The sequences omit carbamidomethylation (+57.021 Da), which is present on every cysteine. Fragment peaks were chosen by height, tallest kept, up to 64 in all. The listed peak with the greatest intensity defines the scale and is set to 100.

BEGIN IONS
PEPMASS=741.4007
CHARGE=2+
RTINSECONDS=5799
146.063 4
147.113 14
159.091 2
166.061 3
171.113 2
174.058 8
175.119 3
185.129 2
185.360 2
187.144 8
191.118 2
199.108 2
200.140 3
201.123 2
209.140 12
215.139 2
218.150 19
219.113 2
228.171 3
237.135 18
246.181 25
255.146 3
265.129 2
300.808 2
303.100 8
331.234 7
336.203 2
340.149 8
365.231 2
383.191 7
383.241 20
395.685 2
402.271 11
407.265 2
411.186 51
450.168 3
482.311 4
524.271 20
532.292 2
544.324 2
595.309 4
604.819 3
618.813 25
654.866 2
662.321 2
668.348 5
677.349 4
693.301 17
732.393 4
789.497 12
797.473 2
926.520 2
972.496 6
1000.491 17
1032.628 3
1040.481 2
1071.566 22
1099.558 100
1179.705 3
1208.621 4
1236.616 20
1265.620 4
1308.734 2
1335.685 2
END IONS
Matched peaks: [(1099.558, "b9"), (246.181, "y2"), (618.813, "b10(2+)"), (1071.566, "a9"), (1236.616, "b10"), (383.241, "y3"), (237.135, "VH internal"), (693.301, "b5"), (1000.491, "b8"), (147.113, "y1"), (789.497, "y7"), (209.140, "VH-CO internal"), (303.100, "b2"), (174.058, "b1"), (972.496, "a8"), (668.348, "b11(2+)"), (1208.621, "a10"), (146.063, "a1"), (732.393, "p-H2O(2+)"), (482.311, "y4"), (1179.705, "y10"), (1032.628, "y9"), (228.171, "y2-H2O"), (450.168, "b3"), (407.265, "PPLV internal"), (544.324, "PPLVH internal"), (1335.685, "b11"), (336.203, "VHV internal"), (1308.734, "y11"), (395.685, "b6(2+)"), (365.231, "y3-H2O")]
Best match: (+42.01)-MEFSRPPLVHVK [99%]
Precursor mass error: +0.5 ppm
Bond coverage: 9 of 11
Taxon: Rattus norvegicus
Precursor neutral mass: 1480.787 Da
Residues whose order the peaks leave open: S4-R5, P7-L8

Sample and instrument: Sample organism: Rattus norvegicus. Liver homogenized in sodium deoxycholate buffer, reduced/alkylated (TCEP, chloroacetamide), trypsin digested, SDB-RPS StageTip cleanup; nanoLC C18 120 min gradient, Q Exactive HF-X DDA top20 HCD positive mode; MaxQuant LFQ. Sample details: strain: Sprague-Dawley; material: liver; treatment: disulfiram; dose: 100 mg/kg body weight; medium: standard diet; time: 12 weeks. Cleaved with trypsin. Fragmentation: HCD.